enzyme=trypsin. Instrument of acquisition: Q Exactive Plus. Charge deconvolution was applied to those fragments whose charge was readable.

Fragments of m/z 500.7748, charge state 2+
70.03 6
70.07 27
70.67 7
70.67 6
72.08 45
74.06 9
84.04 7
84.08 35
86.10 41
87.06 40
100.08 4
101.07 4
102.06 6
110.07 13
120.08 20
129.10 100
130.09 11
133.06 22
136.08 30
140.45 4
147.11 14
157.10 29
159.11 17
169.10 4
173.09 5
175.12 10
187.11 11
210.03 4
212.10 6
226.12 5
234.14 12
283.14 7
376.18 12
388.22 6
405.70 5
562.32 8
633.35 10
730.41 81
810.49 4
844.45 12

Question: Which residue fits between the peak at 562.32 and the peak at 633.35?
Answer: A difference of 71.03 is observed; it matches alanine (A), residue mass 71.04.

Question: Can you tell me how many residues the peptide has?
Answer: 10 residues long.

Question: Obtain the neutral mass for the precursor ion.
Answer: Applying (m/z − 1.00728) × 2 yields 999.535 Da.

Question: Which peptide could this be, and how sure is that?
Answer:
1. GVNPANLTSK	confident, 99%

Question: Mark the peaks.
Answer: 70.07 = imm P, 72.08 = imm V, 74.06 = imm T, 84.08 = imm K-NH3, 86.10 = imm L/I, 87.06 = imm N, 129.10 = a2, 130.09 = y1-NH3, 147.11 = y1, 157.10 = b2, 169.10 = internal PA, 212.10 = internal NP, 234.14 = y2, 283.14 = internal NPA, 562.32 = y5, 633.35 = y6, 730.41 = y7, 844.45 = y8

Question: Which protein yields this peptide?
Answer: Thrombospondin type 3 repeat-containing protein (SAMN05444388_10561, A0A1M5NM96), residues 687 to 696.

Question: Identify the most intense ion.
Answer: The m/z 129.10 peak is a2, meaning the first 2 residues (GV), charge 1+, minus CO.